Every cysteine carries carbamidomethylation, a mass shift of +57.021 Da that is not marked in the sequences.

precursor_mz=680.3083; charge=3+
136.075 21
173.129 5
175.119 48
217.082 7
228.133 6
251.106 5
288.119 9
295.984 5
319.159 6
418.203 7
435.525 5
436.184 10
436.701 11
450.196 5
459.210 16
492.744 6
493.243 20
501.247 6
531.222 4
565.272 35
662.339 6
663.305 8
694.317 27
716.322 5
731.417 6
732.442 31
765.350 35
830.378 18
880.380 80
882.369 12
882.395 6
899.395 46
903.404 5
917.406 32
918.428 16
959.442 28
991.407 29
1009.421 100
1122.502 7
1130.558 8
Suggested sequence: YSLHSQNSIEDAEFNER (99%)
Modifications: none | Formula: C86H127N25O33 | Precursor error: +0.1 ppm | Intensity explained: 70% | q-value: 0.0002 | Neutral mass: 2037.903 Da
Annotation:
immonium Y	136.075
y1	175.119
b2	251.106
y3	418.203
b8-H2O++	450.196
b8++	459.210
b4	501.247
y4	565.272
y5	694.317
y6	765.350
b7	830.378
y7	880.380
b8-H2O	899.395
b8	917.406
y8-H2O	991.407
y8	1009.421
y9	1122.502

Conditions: Organisms in this study: Spodoptera frugiperda and Trichoplusia ni. Proteogenomic resource study building genome assemblies and gene predictions for the insect cell lines Sf21 (Spodoptera frugiperda) and High Five (Trichoplusia ni). Deep proteomes of each cell line were acquired to validate predicted genes; there is no experimental treatment. Sample conditions: strain: High Five; material: cells; extract: tryptic peptides, high pH reversed-phase prefractionated; method: MaxQuant Andromeda peak list, HCD FTMS. The proteins had been digested by trypsin. Charge deconvolution was applied to those fragments whose charge was readable.